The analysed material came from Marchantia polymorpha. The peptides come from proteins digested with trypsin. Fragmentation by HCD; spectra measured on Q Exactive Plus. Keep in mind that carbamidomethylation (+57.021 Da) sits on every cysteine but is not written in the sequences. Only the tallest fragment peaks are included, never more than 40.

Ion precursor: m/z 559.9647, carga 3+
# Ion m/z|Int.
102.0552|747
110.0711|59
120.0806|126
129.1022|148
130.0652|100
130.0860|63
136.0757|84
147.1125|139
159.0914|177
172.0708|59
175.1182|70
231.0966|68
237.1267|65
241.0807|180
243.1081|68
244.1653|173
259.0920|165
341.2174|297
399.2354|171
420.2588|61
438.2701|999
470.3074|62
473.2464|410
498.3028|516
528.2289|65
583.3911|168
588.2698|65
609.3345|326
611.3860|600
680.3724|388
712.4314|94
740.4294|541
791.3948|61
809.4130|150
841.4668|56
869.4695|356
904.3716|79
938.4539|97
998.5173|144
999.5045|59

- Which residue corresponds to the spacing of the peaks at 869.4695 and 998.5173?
  The spacing of 129.0478 matches glutamate (E), whose residue mass is 129.0426.

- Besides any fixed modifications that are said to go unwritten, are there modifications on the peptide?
  No modifications to list.

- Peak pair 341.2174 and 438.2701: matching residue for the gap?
  A residue mass of 97.0528, that of proline (P), matches the observed gap of 97.0527.

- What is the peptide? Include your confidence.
  RIEVLEEEAGNPPPK
How sure: near certain, 99%

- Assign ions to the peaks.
  - 102.0552: immonium E
- 129.1022: y1-H2O
- 130.0860: y1-NH3
- 147.1125: y1
- 172.0708: internal GN
- 231.0966: internal EE-CO
- 241.0807: internal EE-H2O
- 243.1081: internal AGN
- 244.1653: y2
- 259.0920: internal EE
- 341.2174: y3
- 399.2354: b3
- 420.2588: y4-H2O
- 438.2701: y4
- 470.3074: a4
- 498.3028: b4
- 583.3911: a5
- 609.3345: y6
- 611.3860: b5
- 680.3724: y7
- 712.4314: a6
- 740.4294: b6
- 809.4130: y8
- 869.4695: b7
- 938.4539: y9
- 998.5173: b8

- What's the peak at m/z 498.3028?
  mz=498.3028; ion=b4; description=the first 4 residues (RIEV), charge 1+